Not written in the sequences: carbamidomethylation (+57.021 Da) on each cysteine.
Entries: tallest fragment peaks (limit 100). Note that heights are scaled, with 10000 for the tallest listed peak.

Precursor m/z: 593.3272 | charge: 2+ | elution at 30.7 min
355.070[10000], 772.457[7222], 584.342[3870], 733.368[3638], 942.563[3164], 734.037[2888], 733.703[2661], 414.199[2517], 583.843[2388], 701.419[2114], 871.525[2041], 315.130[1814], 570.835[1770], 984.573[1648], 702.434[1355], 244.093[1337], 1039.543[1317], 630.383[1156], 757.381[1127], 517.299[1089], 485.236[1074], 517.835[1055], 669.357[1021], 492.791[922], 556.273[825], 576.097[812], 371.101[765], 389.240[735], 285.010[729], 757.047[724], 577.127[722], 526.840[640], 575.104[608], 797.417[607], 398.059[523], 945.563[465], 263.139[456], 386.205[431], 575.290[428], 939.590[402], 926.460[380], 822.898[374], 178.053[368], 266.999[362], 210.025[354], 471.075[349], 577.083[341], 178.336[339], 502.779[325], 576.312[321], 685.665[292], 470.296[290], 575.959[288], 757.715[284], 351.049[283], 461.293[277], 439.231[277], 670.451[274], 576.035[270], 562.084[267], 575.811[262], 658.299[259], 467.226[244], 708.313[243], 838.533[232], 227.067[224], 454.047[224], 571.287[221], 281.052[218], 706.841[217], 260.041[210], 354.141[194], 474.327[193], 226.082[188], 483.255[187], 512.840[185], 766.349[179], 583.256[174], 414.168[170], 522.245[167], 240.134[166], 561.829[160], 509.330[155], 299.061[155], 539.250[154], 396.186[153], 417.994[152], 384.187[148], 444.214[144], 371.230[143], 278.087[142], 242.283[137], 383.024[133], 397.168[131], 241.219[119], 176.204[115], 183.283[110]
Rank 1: DQAVAALQELK
Match confidence: 99%
Mods: none
Mass error: -0.2 ppm
Share of listed intensity explained: 37%
Bond coverage: 9 of 10
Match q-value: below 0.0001
Stretches of unproven order: D1-Q2
Ions assigned:
y3: 389.240
y4: 517.299
y5: 630.383
y6: 701.419
y7: 772.457
y8: 871.525
y9: 942.563
b2: 244.093
b3: 315.130
b4: 414.199
b5: 485.236
b6: 556.273
b7: 669.357
b8: 797.417
b9: 926.460
b10: 1039.543
y3-H2O: 371.230
b2-H2O: 226.082
b2-NH3: 227.067
b4-H2O: 396.186
b4-NH3: 397.168
b5-H2O: 467.226
b6-NH3: 539.250
a4: 386.205

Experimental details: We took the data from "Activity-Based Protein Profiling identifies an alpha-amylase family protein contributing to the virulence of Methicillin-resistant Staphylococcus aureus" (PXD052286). Origin (species): Staphylococcus aureus. Experimental condition: strain: USA300 JE2; material: cells; medium: tryptic soy agar with 100 mM MgCl2; time: 24 h growth; extract: streptavidin enrichment of probe-labelled proteins. The peptides come from proteins digested with trypsin. Mass spectrometer: LTQ Orbitrap. Fragmentation method: CID.